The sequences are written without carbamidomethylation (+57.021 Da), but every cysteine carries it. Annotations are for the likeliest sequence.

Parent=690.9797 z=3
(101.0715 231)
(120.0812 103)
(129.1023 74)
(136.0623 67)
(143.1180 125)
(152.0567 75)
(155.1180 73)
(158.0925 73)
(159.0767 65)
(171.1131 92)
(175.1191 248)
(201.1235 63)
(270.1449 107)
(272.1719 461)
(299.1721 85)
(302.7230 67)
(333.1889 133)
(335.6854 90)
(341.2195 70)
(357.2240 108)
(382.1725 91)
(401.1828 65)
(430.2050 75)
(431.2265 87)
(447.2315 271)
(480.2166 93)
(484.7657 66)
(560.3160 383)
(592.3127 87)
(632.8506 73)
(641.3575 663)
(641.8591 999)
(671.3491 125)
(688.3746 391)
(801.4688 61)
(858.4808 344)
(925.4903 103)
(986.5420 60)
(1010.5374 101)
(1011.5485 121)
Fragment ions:
ion	m/z
y1 +R	175.1191
y3 +GT	333.1889
y4 +N	447.2315
y5 +L	560.3160
y6 +Q	688.3746
y8 +GL	858.4808
y9 +Q	986.5420
b2 +TG	159.0767
y1-17	158.0925
y4-17	430.2050
y6-17	671.3491
y6-18(2+)	335.6854
y9-18(2+)	484.7657
b5-98	382.1725
b7-98	592.3127
internal IQG	299.1721
imm(Q)	101.0715
First choice: TGPGS[Phospho]PLDS[Phospho]IQGLQLNGTR
Match confidence: fairly high, 95%
PTMs: phosphorylation on S5 and phosphorylation on S9 | Precursor error: -0.6 ppm | Intensity explained: 42% | Cleavages seen: 8 of 18

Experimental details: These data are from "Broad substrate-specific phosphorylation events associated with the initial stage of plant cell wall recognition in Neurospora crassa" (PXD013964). Taxon: Neurospora crassa. Sample conditions: strain: FGSC 2489; genotype: wild type; medium: Vogel's salts, pre-grown on 2% sucrose; treatment: D-glucose; dose: 2 mM; time: 2 minute; extract: IMAC phosphopeptide enrichment. Mass spectrometer used: Q Exactive.